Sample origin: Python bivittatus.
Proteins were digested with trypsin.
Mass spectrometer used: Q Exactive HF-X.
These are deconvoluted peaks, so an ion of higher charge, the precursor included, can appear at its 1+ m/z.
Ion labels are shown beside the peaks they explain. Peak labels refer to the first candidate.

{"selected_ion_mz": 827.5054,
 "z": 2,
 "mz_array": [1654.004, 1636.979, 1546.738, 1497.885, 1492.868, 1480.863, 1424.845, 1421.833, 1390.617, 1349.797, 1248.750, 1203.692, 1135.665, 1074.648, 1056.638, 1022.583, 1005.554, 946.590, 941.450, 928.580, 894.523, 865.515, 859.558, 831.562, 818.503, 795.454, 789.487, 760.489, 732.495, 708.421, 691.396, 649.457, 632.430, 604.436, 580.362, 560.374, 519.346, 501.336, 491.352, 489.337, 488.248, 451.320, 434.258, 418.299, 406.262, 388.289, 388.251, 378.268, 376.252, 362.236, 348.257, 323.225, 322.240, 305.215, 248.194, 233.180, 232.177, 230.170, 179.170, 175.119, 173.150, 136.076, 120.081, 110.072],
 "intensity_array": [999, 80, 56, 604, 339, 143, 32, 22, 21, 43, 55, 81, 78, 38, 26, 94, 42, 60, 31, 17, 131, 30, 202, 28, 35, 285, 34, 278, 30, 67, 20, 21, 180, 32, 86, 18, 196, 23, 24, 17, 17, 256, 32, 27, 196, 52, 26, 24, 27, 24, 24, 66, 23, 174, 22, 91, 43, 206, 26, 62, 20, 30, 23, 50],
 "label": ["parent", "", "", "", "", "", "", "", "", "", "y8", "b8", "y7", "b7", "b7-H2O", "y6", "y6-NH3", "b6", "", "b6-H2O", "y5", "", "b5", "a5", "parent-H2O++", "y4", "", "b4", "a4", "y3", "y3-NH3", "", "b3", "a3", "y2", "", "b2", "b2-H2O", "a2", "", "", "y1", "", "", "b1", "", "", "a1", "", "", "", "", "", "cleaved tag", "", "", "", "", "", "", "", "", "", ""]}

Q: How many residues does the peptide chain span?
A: Number of residues: 9.

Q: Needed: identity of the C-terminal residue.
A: K = lysine.

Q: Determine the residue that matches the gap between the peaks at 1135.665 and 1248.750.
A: The match is leucine or isoleucine (L/I): gap 113.085, residue mass 113.084.

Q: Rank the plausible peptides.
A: [TMTpro]-TLLQVSQEK[TMTpro]
Conf.: 99%

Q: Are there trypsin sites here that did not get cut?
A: No missed sites.